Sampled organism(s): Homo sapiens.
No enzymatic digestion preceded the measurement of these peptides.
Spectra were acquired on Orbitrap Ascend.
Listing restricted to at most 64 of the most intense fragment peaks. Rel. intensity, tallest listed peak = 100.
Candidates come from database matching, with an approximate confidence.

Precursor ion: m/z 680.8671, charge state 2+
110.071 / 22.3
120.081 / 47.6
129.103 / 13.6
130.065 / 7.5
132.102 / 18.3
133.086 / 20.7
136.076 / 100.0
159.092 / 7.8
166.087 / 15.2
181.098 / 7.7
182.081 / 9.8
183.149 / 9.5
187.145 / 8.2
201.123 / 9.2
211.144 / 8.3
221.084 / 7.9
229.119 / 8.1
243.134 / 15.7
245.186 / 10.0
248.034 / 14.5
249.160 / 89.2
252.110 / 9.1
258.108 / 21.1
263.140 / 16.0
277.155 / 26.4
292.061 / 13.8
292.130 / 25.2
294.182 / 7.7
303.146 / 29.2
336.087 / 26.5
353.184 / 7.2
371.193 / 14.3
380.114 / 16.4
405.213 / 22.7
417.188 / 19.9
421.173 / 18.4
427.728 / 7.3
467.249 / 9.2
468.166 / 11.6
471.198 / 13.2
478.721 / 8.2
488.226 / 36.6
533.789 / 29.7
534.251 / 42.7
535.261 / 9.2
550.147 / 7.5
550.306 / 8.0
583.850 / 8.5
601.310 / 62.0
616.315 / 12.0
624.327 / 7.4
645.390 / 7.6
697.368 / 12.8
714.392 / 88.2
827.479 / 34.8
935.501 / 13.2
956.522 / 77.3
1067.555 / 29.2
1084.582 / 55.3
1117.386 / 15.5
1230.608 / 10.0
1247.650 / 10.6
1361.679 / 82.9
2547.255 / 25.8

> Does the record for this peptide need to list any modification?
No, none.

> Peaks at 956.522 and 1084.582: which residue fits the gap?
The two peaks differ by 128.060; this matches glutamine (Q), residue mass 128.059.

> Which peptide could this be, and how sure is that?
1. IYQEIILANHF (confidence 0.99)

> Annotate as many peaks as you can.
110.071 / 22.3 imm. H
120.081 / 47.6 imm. F
129.103 / 13.6 ?
130.065 / 7.5 ?
132.102 / 18.3 ?
133.086 / 20.7 ?
136.076 / 100.0 imm. Y
159.092 / 7.8 ?
166.087 / 15.2 y1
181.098 / 7.7 ?
182.081 / 9.8 ?
183.149 / 9.5 ?
187.145 / 8.2 ?
201.123 / 9.2 ?
211.144 / 8.3 ?
221.084 / 7.9 ?
229.119 / 8.1 ?
243.134 / 15.7 internal EI
245.186 / 10.0 ?
248.034 / 14.5 ?
249.160 / 89.2 a2
252.110 / 9.1 internal NH
258.108 / 21.1 internal QE
263.140 / 16.0 ?
277.155 / 26.4 b2
292.061 / 13.8 ?
292.130 / 25.2 internal YQ
294.182 / 7.7 ?
303.146 / 29.2 y2
336.087 / 26.5 ?
353.184 / 7.2 internal QEI-H2O
371.193 / 14.3 internal QEI
380.114 / 16.4 ?
405.213 / 22.7 b3
417.188 / 19.9 y3
421.173 / 18.4 internal YQE
427.728 / 7.3 ?
467.249 / 9.2 ?
468.166 / 11.6 ?
471.198 / 13.2 y4-NH3
478.721 / 8.2 ?
488.226 / 36.6 y4
533.789 / 29.7 y9-H2O++
534.251 / 42.7 b4
535.261 / 9.2 ?
550.147 / 7.5 ?
550.306 / 8.0 ?
583.850 / 8.5 ?
601.310 / 62.0 y5
616.315 / 12.0 ?
624.327 / 7.4 y10++
645.390 / 7.6 ?
697.368 / 12.8 y6-NH3
714.392 / 88.2 y6
827.479 / 34.8 y7
935.501 / 13.2 ?
956.522 / 77.3 y8
1067.555 / 29.2 y9-NH3
1084.582 / 55.3 y9
1117.386 / 15.5 ?
1230.608 / 10.0 y10-NH3
1247.650 / 10.6 y10
1361.679 / 82.9 ?
2547.255 / 25.8 ?

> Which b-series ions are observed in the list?
b2, b3 and b4.